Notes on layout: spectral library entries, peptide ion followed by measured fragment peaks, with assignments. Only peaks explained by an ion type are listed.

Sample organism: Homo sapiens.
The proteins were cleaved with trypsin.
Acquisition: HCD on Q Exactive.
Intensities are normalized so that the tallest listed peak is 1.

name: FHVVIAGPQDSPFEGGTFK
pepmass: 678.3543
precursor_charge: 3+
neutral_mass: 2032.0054
147.116 [0.53] <y1>
226.122 [0.30] <AGP internal>
285.137 [0.52] <b2>
384.208 [0.50] <b3>
441.723 [0.36] <y8++>
483.278 [0.38] <b4>
509.276 [0.29] <y5>
596.367 [0.35] <b5>
638.317 [0.31] <y6>
667.406 [0.42] <b6>
724.423 [0.62] <b7>
785.384 [0.35] <y7>
882.449 [1.00] <y8>
969.475 [0.33] <y9>
1084.511 [0.41] <y10>
//
Est. probability: 99%

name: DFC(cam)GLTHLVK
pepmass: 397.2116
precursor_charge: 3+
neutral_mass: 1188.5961
84.082 [0.21] <Imm-K-NH3>
86.097 [0.58] <Imm-L/I>
88.041 [0.23] <a1>
110.072 [0.18] <Imm-H>
120.082 [0.56] <Imm-F>
129.104 [0.29] <y1-H2O>
130.087 [0.21] <y1-NH3>
133.045 [0.25] <Imm-C(cam)>
147.115 [0.35] <y1>
218.062 [0.09] <C(cam)G internal>
235.110 [1.00] <a2>
246.184 [0.10] <y2>
251.153 [0.13] <HL internal>
263.106 [0.10] <b2>
384.248 [0.10] <y7++>
455.750 [0.09] <y8-NH3++>
464.263 [0.08] <y8++>
496.325 [0.07] <y4>
597.380 [0.19] <y5>
767.479 [0.08] <y7>
//
Est. probability: 99%